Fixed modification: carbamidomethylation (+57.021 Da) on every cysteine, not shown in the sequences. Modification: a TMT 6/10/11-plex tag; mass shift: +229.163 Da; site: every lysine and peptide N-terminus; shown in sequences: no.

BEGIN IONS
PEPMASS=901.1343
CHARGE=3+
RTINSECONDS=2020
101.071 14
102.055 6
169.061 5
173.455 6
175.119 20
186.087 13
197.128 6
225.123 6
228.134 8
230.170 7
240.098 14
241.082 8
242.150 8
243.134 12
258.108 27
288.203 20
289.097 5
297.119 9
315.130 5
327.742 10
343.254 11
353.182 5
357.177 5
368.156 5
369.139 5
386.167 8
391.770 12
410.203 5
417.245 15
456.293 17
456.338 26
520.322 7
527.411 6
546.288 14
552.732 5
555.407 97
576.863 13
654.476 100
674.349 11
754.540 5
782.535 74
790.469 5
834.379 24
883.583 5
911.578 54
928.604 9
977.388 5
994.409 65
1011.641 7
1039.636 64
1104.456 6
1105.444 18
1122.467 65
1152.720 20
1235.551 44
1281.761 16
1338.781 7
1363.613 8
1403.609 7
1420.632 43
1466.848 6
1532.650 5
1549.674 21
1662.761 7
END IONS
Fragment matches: 654.476 b4, 555.407 b3, 782.535 b5, 1122.467 y8, 994.409 y7, 1039.636 b7, 911.578 b6, 1235.551 y9, 1420.632 y11, 258.108 internal QE, 456.338 b2, 834.379 y6, 1549.674 y12, 288.203 y2, 175.119 y1, 1152.720 b8, 1105.444 y8-NH3, 1281.761 b9, 417.245 y3, 546.288 y4, 101.071 imm(Q), 240.098 internal QE-H2O, 186.087 internal GQ, 243.134 internal LE, 674.349 y5, 343.254 b1, 297.119 internal EGQ-H2O, 242.150 internal QL, 228.134 internal VQ, 1363.613 y10, 386.167 internal QEQ, 1662.761 y13, 1403.609 y11-NH3, 230.170 tag ion, 1338.781 b10, 1011.641 a7, 102.055 imm(E), 1104.456 y8-H2O, 1466.848 b11, 527.411 a3, 225.123 internal LE-H2O, 1532.650 y12-NH3, 754.540 a5, 883.583 a6, 315.130 internal EGQ, 368.156 internal QEQ-H2O, 552.732 y8-H2O^2, 977.388 y7-NH3, 289.097 internal QC, 357.177 internal VQE
Candidate sequences:
1. LLVVQEQLEGQLQCCQEELR (confidence 99%)
Modified residues: only the fixed ones; Precursor mass error: +1.2 ppm; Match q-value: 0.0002; From protein: Coiled-coil domain-containing protein 136 (CCDC136, Q96JN2); Measured neutral mass: 2700.381 Da

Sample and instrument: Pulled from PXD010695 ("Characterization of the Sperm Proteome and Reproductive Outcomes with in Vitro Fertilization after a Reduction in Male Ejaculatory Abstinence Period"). Taxon: Homo sapiens. Conditions of this sample: material: sperm from semen; clinical group: normal. Protease: trypsin. Spectra from Orbitrap Fusion, fragmentation method HCD.